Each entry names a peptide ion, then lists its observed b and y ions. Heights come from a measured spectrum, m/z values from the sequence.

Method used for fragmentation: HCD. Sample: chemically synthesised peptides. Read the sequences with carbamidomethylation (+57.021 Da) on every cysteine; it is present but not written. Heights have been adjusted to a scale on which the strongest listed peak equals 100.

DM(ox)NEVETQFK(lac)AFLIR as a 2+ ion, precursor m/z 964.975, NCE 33
[175.119, 83%] y1
[263.070, 97%] b2
[288.203, 41%] y2
[377.113, 49%] b3
[401.287, 50%] y3
[506.155, 88%] b4
[548.355, 38%] y4
[605.224, 10%] b5
[619.393, 52%] y5
[819.509, 45%] y6
[966.577, 51%] y7
[1094.636, 35%] y8
[1195.683, 75%] y9
[1324.726, 100%] y10
[1423.794, 39%] y11

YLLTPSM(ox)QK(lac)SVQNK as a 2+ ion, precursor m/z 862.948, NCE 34
[147.113, 30%] y1
[261.156, 11%] y2
[277.155, 100%] b2
[389.214, 9%] y3
[390.239, 19%] b3
[491.286, 6%] b4
[575.315, 21%] y5
[617.808, 21%] y10^2+
[775.431, 11%] y6
[1050.525, 7%] y8
[1137.557, 8%] y9
[1234.610, 43%] y10
[1335.657, 13%] y11
[1336.682, 7%] b11

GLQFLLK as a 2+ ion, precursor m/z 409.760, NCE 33
[147.113, 100%] y1
[171.113, 33%] b2
[260.197, 77%] y2
[299.171, 12%] b3
[373.281, 29%] y3
[520.349, 24%] y4
[648.408, 43%] y5

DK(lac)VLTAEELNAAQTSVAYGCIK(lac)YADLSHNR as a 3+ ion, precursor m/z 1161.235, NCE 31
[175.119, 10%] y1
[289.162, 11%] y2
[316.150, 92%] b2
[371.186, 1%] y6^2+
[415.219, 100%] b3
[426.221, 7%] y3
[488.236, 1%] y8^2+
[513.253, 13%] y4
[528.303, 7%] b4
[536.282, 1%] b9^2+
[588.294, 4%] y9^2+
[626.337, 16%] y5
[629.350, 10%] b5
[700.388, 5%] b6
[741.364, 7%] y6
[812.401, 11%] y7
[822.410, 1%] b15^2+
[829.430, 3%] b7
[958.473, 2%] b8
[975.464, 8%] y8
[1071.557, 1%] b9
[1097.520, 2%] b20^2+
[1149.053, 3%] y20^2+
[1175.580, 2%] y9
[1206.074, 1%] y21^2+
[1288.664, 1%] y10

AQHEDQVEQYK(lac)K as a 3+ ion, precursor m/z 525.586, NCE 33
[147.113, 18%] y1
[200.103, 4%] b2
[255.650, 1%] y3^2+
[291.119, 8%] b5^2+
[319.679, 1%] y4^2+
[337.162, 15%] b3
[347.229, 56%] y2
[355.149, 12%] b6^2+
[384.200, 1%] y5^2+
[404.683, 3%] b7^2+
[466.204, 16%] b4
[469.204, 1%] b8^2+
[510.292, 52%] y3
[581.231, 33%] b5
[638.351, 37%] y4
[688.328, 1%] y10^2+
[709.290, 100%] b6
[767.393, 68%] y5
[808.358, 24%] b7
[866.462, 11%] y6
[937.401, 7%] b8
[1065.460, 2%] b9
[1228.523, 1%] b10
[1238.590, 1%] y9

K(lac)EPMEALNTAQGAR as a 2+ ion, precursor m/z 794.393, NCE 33
[175.119, 44%] y1
[303.178, 7%] y3
[330.166, 17%] b2
[431.236, 6%] y4
[493.237, 3%] b8^2+
[502.273, 7%] y5
[603.321, 11%] y6
[629.814, 20%] y12^2+
[717.364, 28%] y7
[830.448, 23%] y8
[901.485, 33%] y9
[1030.528, 39%] y10
[1161.568, 13%] y11
[1258.621, 100%] y12
[1387.663, 3%] y13

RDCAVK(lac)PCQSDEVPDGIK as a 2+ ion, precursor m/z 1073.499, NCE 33
[147.113, 24%] y1
[272.135, 9%] b2
[317.218, 50%] y3
[529.298, 100%] y5
[628.366, 13%] y6

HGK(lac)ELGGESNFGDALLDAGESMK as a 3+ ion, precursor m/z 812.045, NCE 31
[147.113, 26%] y1
[195.088, 11%] b2
[278.153, 10%] y2
[319.169, 2%] b5^2+
[365.185, 47%] y3
[376.190, 22%] b7^2+
[395.204, 14%] b3
[440.712, 19%] b8^2+
[482.244, 3%] y9^2+
[484.228, 4%] b9^2+
[494.228, 14%] y4
[524.246, 34%] b4
[541.249, 5%] b10^2+
[551.249, 63%] y5
[614.783, 44%] b11^2+
[622.286, 47%] y6
[637.330, 56%] b5
[643.294, 3%] b12^2+
[694.352, 44%] b6
[736.326, 1%] b14^2+
[737.313, 91%] y7
[751.373, 40%] b7
[792.868, 10%] b15^2+
[850.398, 100%] y8
[880.416, 62%] b8
[963.482, 51%] y9
[967.448, 25%] b9
[970.953, 4%] b19^2+
[1020.465, 2%] y20^2+
[1034.519, 21%] y10
[1081.491, 60%] b10
[1149.546, 9%] y11
[1206.567, 32%] y12
[1228.559, 7%] b11
[1285.581, 1%] b12
[1353.635, 6%] y13
[1471.645, 4%] b14
[1554.710, 1%] y15

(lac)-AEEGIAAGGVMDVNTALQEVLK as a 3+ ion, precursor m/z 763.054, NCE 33
[147.113, 19%] y1
[260.197, 18%] y2
[359.265, 14%] y3
[488.308, 20%] y4
[616.366, 18%] y5
[729.451, 27%] y6
[730.395, 2%] y13^2+
[800.488, 28%] y7
[901.535, 31%] y8
[927.442, 100%] b10
[1015.578, 77%] y9
[1114.647, 14%] y10
[1229.674, 30%] y11

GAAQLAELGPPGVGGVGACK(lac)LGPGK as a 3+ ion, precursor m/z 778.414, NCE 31
[129.066, 12%] b2
[147.113, 55%] y1
[151.097, 3%] y3^2+
[200.103, 100%] b3
[204.134, 1%] y2
[236.150, 2%] y5^2+
[301.187, 55%] y3
[328.162, 12%] b4
[358.208, 63%] y4
[451.742, 6%] y8^2+
[471.293, 16%] y5
[512.283, 25%] b6
[558.298, 22%] y11^2+
[636.342, 13%] y13^2+
[641.325, 14%] b7
[671.409, 17%] y6
[754.409, 10%] b8
[790.417, 28%] y17^2+
[811.431, 29%] b9
[846.959, 7%] y18^2+
[931.975, 4%] b20^2+
[959.498, 11%] y9
[1058.566, 8%] y10
[1062.558, 3%] b12
[1115.588, 36%] y11
[1161.626, 1%] b13
[1271.678, 6%] y13
[1275.669, 5%] b15

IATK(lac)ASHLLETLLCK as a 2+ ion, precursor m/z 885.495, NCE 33
[147.113, 63%] y1
[185.128, 56%] b2
[286.176, 25%] b3
[447.756, 13%] b8^2+
[486.292, 17%] b4
[504.298, 15%] b9^2+
[557.329, 16%] b5
[568.819, 24%] b10^2+
[619.343, 34%] b11^2+
[644.361, 12%] b6
[781.420, 84%] b7
[894.504, 100%] b8
[1007.588, 68%] b9
[1136.631, 96%] b10
[1237.679, 82%] b11
[1350.763, 70%] b12
[1463.847, 76%] b13

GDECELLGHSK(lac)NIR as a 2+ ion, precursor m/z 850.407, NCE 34
[173.056, 6%] b2
[175.119, 13%] y1
[288.203, 4%] y2
[302.098, 10%] b3
[402.246, 6%] y3
[442.241, 5%] y7^2+
[462.129, 2%] b4
[498.783, 4%] y8^2+
[555.325, 5%] y9^2+
[602.362, 6%] y4
[689.394, 27%] y5
[826.453, 30%] y6
[874.361, 3%] b8
[883.474, 100%] y7
[996.559, 51%] y8
[1109.643, 24%] y9
[1238.685, 13%] y10

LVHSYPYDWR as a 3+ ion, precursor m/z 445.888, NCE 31
[175.119, 22%] y1
[213.160, 1%] b2
[238.616, 2%] y3^2+
[300.661, 2%] b5^2+
[349.187, 10%] b6^2+
[350.219, 11%] b3
[361.198, 100%] y2
[368.674, 14%] y5^2+
[476.225, 47%] y3
[488.232, 1%] b8^2+
[600.314, 13%] b5
[611.786, 1%] y9^2+
[639.289, 25%] y4
[697.367, 1%] b6
[736.341, 13%] y5
[899.405, 1%] y6
[986.437, 2%] y7